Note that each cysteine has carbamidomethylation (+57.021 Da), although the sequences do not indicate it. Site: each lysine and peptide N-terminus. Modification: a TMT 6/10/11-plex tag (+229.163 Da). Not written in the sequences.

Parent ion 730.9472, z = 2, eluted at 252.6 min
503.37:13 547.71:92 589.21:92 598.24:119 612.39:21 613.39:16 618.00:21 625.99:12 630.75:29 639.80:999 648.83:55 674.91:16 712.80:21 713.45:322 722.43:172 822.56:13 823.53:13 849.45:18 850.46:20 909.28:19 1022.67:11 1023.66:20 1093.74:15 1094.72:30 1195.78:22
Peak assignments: 612.39 b4, 822.56 b6 +PI, 1022.67 b8 +SL, 1093.74 b9 +A
Possible identities:
- AVVLPISLATTF (prob. 0.70)

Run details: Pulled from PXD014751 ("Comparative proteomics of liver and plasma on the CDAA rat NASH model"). This sample is of Rattus norvegicus origin. Sample conditions: strain: Han Wistar (RjHan:WI); time: 12 weeks on diet; diet: CDAA and CSAA animals mixed in one TMT plex. Protein digestion was performed with trypsin. Data were collected with CID fragmentation on Orbitrap Fusion Lumos. MS2 resolution: low (0.5 m/z tolerance).